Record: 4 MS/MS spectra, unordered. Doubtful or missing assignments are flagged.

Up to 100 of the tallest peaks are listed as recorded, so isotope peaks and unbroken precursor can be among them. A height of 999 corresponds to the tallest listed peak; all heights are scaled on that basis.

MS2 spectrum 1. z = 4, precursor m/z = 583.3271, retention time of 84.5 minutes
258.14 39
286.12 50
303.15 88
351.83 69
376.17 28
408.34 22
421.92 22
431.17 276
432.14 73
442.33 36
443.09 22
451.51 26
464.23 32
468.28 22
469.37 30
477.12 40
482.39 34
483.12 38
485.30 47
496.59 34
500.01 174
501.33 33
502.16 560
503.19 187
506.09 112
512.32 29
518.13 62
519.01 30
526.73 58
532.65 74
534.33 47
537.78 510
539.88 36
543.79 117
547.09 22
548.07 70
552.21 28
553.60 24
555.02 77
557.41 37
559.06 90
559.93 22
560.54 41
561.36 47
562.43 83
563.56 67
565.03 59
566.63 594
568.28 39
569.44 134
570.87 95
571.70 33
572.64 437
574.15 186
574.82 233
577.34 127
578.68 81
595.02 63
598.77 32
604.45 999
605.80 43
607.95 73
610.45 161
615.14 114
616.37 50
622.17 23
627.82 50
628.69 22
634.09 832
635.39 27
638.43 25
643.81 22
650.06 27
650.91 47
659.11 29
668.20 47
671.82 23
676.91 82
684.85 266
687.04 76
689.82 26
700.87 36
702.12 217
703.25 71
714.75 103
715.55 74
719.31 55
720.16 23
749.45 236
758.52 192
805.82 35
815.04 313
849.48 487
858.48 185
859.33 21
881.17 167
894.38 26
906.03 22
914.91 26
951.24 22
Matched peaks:
303.15  y2
431.17  y3
502.16  y4
615.14  y5
702.12  y6
714.75  b10++
758.52  b11++
815.04  b12++
858.48  b13++
749.45  b11-H2O++
849.48  b13-H2O++
578.68  precursor-H2O++++
432.14  y3 isotope
503.19  y4 isotope
703.25  y6 isotope
Best candidate: (tmt)-LLDTLRETQESLSLAQQR
Reliability: 99%
Alternative assignments: -
Error: -0.5 ppm; Backbone bonds with an ion: 7 of 17; Source protein: Liprin-alpha-2 (Ppfia2, Q8BSS9); Residues: 45-62; Species: Mus musculus

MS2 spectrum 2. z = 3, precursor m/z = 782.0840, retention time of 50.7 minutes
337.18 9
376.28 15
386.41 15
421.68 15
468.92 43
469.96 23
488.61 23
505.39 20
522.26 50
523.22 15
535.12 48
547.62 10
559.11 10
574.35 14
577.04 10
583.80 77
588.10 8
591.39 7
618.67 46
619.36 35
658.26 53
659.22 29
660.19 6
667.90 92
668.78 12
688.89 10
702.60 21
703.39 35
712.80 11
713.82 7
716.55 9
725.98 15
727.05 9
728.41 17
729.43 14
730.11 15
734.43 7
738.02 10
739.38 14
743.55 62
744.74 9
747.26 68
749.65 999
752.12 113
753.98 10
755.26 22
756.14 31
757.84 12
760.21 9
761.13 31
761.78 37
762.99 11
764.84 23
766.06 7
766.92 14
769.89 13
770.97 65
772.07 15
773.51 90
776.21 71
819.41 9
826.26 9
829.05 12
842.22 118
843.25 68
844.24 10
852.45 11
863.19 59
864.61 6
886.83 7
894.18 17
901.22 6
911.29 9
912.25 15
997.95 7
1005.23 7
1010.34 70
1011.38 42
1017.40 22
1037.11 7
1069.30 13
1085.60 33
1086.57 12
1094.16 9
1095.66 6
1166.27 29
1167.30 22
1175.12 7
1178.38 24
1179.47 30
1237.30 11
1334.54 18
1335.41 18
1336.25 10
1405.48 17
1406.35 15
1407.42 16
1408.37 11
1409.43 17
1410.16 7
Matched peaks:
522.26  y4
1166.27  y10
583.80  y10++
667.90  y12++
752.12  y14++
658.26  b4
842.22  b6
1010.34  b8
1178.38  b10
1085.60  b19++
618.67  y12-H3PO4++
863.19  b16-H3PO4++
749.65  precursor-H3PO4+++
776.21  precursor-H2O+++
523.22  y4 isotope
659.22  b4 isotope
843.25  b6 isotope
1011.38  b8 isotope
1167.30  y10 isotope
Best candidate: (tmt)-SELVLAPAPAPAATHS(ph)PLHR
Reliability: 95%
Alternative assignments: (tmt)-SELVLAPAPAPAAT(ph)HSPLHR (confidence 5%)
Error: -0.1 ppm; Backbone bonds with an ion: 6 of 19; Source protein: Sphingosine kinase 2 (Sphk2, Q9JIA7); Residues: 364-383; Species: Mus musculus

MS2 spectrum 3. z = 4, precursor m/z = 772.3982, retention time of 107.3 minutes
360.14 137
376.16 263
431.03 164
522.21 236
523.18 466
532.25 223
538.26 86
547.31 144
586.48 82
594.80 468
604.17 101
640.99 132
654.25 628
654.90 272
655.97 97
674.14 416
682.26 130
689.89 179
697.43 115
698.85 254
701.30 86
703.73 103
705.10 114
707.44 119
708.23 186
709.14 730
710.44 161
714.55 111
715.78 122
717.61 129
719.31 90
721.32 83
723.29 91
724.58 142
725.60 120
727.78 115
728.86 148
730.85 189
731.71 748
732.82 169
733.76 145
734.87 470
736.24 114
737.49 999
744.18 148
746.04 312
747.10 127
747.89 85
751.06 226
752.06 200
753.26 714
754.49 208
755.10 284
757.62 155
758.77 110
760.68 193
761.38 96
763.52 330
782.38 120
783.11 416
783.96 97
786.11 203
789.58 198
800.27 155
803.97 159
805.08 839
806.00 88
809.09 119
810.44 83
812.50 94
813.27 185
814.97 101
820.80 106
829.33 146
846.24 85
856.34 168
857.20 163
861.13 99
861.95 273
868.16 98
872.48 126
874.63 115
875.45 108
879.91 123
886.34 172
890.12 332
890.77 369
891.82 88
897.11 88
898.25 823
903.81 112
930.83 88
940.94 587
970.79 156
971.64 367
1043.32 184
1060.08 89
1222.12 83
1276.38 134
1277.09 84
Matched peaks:
360.14  y3
532.25  y5
812.50  y15++
861.95  y16++
890.77  y17++
940.94  y18++ or b16++
Best candidate: (tmt)-C(cam)GMTTVLTLTGVSSLEEAQAYLTAGQR
Reliability: 90%
Alternative assignments: -
Error: +0.3 ppm; Backbone bonds with an ion: 5 of 26

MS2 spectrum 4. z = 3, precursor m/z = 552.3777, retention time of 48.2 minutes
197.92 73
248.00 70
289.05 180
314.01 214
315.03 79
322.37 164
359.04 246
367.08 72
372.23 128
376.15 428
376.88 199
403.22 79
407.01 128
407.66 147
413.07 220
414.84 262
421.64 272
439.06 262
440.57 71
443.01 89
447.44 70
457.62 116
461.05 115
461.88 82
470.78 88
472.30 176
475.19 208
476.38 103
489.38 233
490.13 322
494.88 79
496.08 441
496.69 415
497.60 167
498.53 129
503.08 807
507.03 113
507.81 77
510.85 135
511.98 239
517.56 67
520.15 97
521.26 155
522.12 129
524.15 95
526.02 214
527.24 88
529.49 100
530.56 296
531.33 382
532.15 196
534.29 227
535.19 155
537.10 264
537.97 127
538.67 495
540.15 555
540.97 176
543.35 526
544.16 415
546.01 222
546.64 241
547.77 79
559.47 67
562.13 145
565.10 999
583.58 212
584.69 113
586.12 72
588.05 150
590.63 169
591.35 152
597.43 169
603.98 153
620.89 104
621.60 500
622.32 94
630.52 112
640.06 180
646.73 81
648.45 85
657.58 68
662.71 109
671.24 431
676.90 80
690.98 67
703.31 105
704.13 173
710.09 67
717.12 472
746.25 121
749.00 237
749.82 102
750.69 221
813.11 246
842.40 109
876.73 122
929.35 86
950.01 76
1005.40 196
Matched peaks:
376.15  y1
475.19  y2
359.04  y4++
559.47  a1
546.64  precursor-H2O+++
Best candidate: (tmt)-K(tmt)GVVPQLVK(tmt)
Reliability: 75%
Alternative assignments: anything else (confidence 25%)

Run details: Species of origin: Mus musculus. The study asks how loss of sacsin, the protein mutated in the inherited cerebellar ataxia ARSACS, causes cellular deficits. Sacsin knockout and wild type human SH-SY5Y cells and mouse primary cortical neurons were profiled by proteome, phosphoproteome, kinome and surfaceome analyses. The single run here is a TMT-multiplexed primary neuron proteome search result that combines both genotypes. Peptides were generated by digestion with trypsin. The technique used to fragment the peptides was CID. Fragments were measured at unit resolution, so match them within 0.5 m/z.